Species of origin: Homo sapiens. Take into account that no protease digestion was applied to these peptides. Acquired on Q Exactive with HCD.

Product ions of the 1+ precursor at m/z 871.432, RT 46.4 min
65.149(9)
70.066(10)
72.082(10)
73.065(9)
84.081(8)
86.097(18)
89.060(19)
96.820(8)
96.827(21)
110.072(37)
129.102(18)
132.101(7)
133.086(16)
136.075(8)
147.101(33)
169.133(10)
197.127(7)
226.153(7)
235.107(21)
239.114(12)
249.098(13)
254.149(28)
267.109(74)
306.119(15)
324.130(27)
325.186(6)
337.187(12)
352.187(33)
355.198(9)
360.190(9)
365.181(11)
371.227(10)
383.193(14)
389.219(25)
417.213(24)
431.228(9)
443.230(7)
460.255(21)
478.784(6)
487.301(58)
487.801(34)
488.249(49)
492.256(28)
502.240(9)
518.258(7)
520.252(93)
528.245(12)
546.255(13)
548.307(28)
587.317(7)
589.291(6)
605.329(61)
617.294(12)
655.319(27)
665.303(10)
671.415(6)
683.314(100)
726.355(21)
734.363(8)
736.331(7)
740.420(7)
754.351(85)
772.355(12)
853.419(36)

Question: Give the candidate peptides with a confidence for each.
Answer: HEGPVYAV
Probability correct: 99%

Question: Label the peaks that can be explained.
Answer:
b6 683.314
b5 520.252
b7 754.351
b2 267.109
y6 605.329
immonium H 110.072
p-H2O 853.419
y3 352.187
GPV internal 254.149
y5 548.307
a5 492.256
a6 655.319
b3 324.130
GPVY internal 417.213
a7 726.355
YA internal 235.107
EGPV internal 383.193
a2 239.114
immonium P 70.066
immonium V 72.082
PV-CO internal 169.133
b6-H2O 665.303
b5-H2O 502.240
PVY internal 360.190
PVYA internal 431.228
immonium Y 136.075
PV internal 197.127